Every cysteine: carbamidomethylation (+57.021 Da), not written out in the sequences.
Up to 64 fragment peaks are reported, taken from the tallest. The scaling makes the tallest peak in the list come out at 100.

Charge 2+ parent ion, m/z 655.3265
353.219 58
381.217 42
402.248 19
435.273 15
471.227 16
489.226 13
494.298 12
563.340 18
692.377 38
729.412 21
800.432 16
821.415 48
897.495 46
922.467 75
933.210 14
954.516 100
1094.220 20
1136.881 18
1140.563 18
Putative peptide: (pyro)-QYLTEEQIFR
Confidence: confident
Calculated monoisotopic mass: 1308.6350 Da
Precursor mass error: +2.6 ppm
Measured neutral mass: 1308.638 Da
Residues whose order the peaks leave open: Q1-L3, I8-R10
Ions assigned:
435.273,y3 +IFR
563.340,y4 +Q
692.377,y5 +E
821.415,y6 +E
922.467,y7 +T
489.226,b4
471.227,b4-H2O

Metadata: Organism: Arabidopsis thaliana. The protease used was trypsin. The mass spectrometer used for acquisition was Q Exactive.